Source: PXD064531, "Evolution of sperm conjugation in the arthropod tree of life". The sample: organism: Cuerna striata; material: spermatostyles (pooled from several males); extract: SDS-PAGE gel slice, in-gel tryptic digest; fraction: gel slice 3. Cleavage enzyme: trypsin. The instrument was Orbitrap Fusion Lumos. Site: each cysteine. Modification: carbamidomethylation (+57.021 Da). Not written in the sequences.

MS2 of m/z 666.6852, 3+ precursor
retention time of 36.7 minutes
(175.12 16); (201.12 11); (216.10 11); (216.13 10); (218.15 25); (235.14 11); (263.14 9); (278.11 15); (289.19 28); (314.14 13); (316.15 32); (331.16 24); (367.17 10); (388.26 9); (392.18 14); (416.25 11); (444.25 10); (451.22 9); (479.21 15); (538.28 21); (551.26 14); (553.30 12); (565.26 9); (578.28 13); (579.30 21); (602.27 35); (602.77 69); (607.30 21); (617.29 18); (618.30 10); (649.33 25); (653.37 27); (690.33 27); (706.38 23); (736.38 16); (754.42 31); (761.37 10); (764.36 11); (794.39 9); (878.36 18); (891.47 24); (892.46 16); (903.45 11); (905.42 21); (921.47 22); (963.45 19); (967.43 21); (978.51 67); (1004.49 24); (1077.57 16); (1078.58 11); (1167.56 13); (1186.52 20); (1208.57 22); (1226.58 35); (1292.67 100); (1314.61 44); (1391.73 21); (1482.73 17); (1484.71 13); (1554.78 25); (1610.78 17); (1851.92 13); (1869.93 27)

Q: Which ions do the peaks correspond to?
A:
  201.12 y2-NH3
  216.10 internal-SQ
  216.13 b2
  218.15 y2
  235.14 internal-YV-CO
  263.14 internal-YV
  289.19 y3
  314.14 b3-NH3
  316.15 internal-SDI
  331.16 b3
  367.17 internal-THQ
  388.26 y4
  392.18 internal-DIY
  416.25 a4
  444.25 b4
  479.21 internal-SDIY
  607.30 b5
  653.37 y6
  706.38 b6
  754.42 y7
  891.47 y8
  903.45 b8-H2O
  921.47 b8
  978.51 y9
  1077.57 y10
  1292.67 y12
  1391.73 y13
  1482.73 b13
  1554.78 y14
  1610.78 b14
  1851.92 b17
  1869.93 y17

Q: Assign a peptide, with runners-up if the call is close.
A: {"KSDIYVSQVSHTHQVAAK": "99%"}